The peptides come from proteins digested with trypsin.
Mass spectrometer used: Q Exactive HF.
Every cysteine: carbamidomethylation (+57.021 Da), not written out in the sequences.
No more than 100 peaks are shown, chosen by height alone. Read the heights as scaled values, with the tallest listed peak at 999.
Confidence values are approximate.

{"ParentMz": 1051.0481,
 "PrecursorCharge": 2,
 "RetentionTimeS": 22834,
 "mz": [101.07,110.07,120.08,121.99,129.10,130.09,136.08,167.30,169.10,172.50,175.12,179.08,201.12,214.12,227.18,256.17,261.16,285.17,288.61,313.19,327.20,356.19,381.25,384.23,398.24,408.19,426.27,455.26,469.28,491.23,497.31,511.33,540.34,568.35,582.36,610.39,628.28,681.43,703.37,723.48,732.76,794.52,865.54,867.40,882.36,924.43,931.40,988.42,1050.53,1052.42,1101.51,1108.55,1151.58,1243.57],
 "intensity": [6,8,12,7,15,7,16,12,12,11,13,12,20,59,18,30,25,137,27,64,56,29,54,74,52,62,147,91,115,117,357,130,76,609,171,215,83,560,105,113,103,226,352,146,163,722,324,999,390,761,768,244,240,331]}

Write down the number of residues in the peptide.
The peptide has 21 residues.

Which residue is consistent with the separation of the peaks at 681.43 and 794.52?
Observed 113.09, residue mass 113.08, matched to leucine or isoleucine (L/I).

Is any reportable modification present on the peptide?
Yes. On the peptide: oxidation on M18 and oxidation on M19.

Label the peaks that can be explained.
261.16 is y2; 408.19 is y3; 214.12 is b3; 313.19 is b4; 426.27 is b5; 497.31 is b6; 568.35 is b7; 681.43 is b8; 794.52 is b9; 865.54 is b10; 129.10 is y1-H2O; 130.09 is y1-NH3; 491.23 is y4-CH4SO; 988.42 is y9-CH4SO; 1101.51 is y10-CH4SO; 136.08 is immonium Y

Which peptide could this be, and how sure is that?
* AAAVIAAILAALGGGYYM[+15.9949]M[+15.9949]NK [secure, 99%]

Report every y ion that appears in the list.
y2 and y3.